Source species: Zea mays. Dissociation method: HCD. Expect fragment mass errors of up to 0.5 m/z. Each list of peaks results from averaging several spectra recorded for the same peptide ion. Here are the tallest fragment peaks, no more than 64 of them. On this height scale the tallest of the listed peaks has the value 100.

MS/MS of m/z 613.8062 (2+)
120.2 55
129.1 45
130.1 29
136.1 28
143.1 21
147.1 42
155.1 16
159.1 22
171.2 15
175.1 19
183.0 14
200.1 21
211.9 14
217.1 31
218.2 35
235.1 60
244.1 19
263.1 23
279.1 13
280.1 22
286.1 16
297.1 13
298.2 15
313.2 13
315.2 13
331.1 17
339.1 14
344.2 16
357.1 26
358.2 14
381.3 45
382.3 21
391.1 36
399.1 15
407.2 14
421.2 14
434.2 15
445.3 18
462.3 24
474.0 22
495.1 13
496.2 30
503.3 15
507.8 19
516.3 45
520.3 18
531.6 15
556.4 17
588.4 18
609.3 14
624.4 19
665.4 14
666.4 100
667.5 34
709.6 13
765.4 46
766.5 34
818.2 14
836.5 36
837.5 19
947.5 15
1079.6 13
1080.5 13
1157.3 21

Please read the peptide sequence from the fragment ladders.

From precursor m/z 613.8062 and charge 2+, the neutral mass comes to 1225.598 Da.

y ladder, starting at 19.018 for water plus a proton, read from the C-terminus:
y1 147.1: +128.1 = K/Q
y2 218.2: +71.1 = A
y3 381.3: +163.1 = Y
y4 496.2: +114.9 = D
y5 609.3: +113.1 = L/I
y6 666.4: +57.1 = G
y7 765.4: +99.0 = V
y8 836.5: +71.1 = A
y10 1079.6: +243.1 = maybe D + K/Q, or E + N, or G + W, or R + S; order not shown
From the final y ion to the whole peptide (MH+): 147.0 = F

b ladder, starting at 1.007 for a proton, read from the N-terminus:
b2 263.1: +262.1 = maybe D + F, or D + M(+15.99), or M + M, or V + Y; order not shown
b3 391.1: +128.0 = K/Q
b4 462.3: +71.2 = A
b ion 1080.5: +618.2 = a gap of unknown composition
Delta mass, final b ion to full peptide (MH+ minus water): 128.1 = K/Q

From b 263.1, y 1079.6 and the neutral mass: 115.1 = D

The matched peptide is FDQAVGLDYAK, calculated mass 1225.598 Da. The steps do not tell L from I or K from Q, so the letters chosen there are not shown by the ladders.

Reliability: 99%
Peak assignments: y1 147.1, y2 218.2, y3 381.3, y4 496.2, y5 609.3, y6 666.4, y7 765.4, y8 836.5, y10 1079.6, b2 263.1, b3 391.1, b4 462.3, b10 1080.5, y1-H2O 129.1, y2-H2O 200.1, b4-NH3 445.3, a2 235.1, a4 434.2, imm. Y 136.1, y6+i 667.5, y8+i 837.5